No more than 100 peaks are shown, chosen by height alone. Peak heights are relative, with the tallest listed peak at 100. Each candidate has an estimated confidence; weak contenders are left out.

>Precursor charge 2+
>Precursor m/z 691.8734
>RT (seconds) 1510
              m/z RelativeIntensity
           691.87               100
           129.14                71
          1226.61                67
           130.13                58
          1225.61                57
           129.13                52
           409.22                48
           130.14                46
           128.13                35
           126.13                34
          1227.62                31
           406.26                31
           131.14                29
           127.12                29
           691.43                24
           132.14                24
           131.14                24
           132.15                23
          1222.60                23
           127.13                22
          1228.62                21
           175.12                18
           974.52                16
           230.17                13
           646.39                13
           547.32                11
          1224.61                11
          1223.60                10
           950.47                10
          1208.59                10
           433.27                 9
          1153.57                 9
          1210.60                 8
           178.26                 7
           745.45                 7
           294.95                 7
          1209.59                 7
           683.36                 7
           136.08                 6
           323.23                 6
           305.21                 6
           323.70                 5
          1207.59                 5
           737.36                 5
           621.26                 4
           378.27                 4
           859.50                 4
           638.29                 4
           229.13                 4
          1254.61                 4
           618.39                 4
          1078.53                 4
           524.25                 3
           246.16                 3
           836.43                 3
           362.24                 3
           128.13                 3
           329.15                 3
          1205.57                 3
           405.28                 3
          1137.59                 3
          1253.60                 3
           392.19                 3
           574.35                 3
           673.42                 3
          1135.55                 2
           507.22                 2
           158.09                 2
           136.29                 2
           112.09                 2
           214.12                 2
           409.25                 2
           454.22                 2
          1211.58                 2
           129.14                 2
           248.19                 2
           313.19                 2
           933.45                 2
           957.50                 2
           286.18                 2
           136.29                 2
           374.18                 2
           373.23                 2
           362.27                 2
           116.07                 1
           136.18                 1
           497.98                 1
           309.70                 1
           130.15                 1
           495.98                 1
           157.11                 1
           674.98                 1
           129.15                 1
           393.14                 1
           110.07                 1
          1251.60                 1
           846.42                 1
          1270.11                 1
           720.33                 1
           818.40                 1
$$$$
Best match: [+304.2071]-QNVVNDYAR
Certainty: 99%
PTMs: a TMTpro tag on the N-terminus
Chemical formula: C53[13C]7H96N16[15N]2O19
Theoretical neutral mass: 1381.7275 Da
Precursor error: +3.5 ppm
Protein: Lysosomal alpha-mannosidase (Man2b1, O09159)
Organism: Mus musculus
Precursor neutral mass: 1381.732 Da
Residues whose order the peaks leave open: none
Fragment annotation: [(691.87, "precursor 2+"), (129.14, "reporter"), (130.13, "reporter"), (129.13, "reporter"), (409.22, "y_3"), (130.14, "reporter"), (128.13, "reporter"), (126.13, "reporter"), (131.14, "reporter"), (127.12, "reporter"), (132.14, "reporter"), (131.14, "reporter"), (132.15, "reporter"), (127.13, "reporter"), (175.12, "y_1"), (974.52, "b_6"), (646.39, "b_3"), (547.32, "b_2"), (950.47, "y_8"), (433.27, "b_1"), (745.45, "b_4"), (683.36, "precursor-NH3 2+"), (136.08, "immonium Y"), (305.21, "whole tag"), (737.36, "y_6"), (621.26, "y_5-NH3"), (859.50, "b_5"), (638.29, "y_5"), (229.13, "y_2-NH3"), (618.39, "a_3"), (524.25, "y_4"), (246.16, "y_2"), (836.43, "y_7"), (128.13, "reporter"), (329.15, "int(VND)"), (405.28, "a_1"), (1137.59, "b_7"), (392.19, "y_3-NH3"), (507.22, "y_4-NH3"), (158.09, "y_1-NH3"), (112.09, "immonium R-NH3"), (129.14, "reporter"), (313.19, "int(NVV)"), (933.45, "y_8-NH3"), (957.50, "b_6-NH3"), (130.15, "reporter"), (157.11, "y_1-H2O"), (129.15, "reporter"), (393.14, "int(NDY)"), (720.33, "y_6-NH3")]

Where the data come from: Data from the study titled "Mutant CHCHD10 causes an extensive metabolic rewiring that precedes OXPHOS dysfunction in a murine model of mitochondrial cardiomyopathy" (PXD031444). Sample species: Mus musculus. Sample details: material: heart. Cleavage enzyme: trypsin. Acquisition details: instrument Orbitrap Fusion Lumos, fragmentation HCD.